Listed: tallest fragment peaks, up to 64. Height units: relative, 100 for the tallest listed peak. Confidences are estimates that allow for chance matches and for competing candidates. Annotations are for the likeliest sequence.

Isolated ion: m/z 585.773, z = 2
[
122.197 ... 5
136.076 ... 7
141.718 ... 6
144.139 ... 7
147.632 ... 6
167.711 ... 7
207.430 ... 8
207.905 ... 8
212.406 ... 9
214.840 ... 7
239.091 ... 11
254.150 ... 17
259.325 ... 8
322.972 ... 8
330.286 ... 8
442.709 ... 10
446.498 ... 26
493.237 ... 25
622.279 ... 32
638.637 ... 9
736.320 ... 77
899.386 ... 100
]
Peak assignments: 136.076 -> immonium Y; 254.150 -> b3-H2O; 493.237 -> y5; 622.279 -> y6; 736.320 -> y7; 899.386 -> y8
Ranking:
1. GTLYNEGSSSR 0.90
Calculated monoisotopic mass: 1169.5313 Da; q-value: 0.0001; Observed mass: 1169.531 Da; Residues the ladder does not order: G1-L3, G7-R11

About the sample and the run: The sample was prepared from Arabidopsis thaliana. Conditions of this sample: strain: Col-0; extract: anti-YFP co-immunoprecipitate. Peptides were produced with trypsin as the protease. Instrument of acquisition: Q Exactive. The peak lists were processed by MaxQuant, which moves fragments of known charge to their 1+ m/z.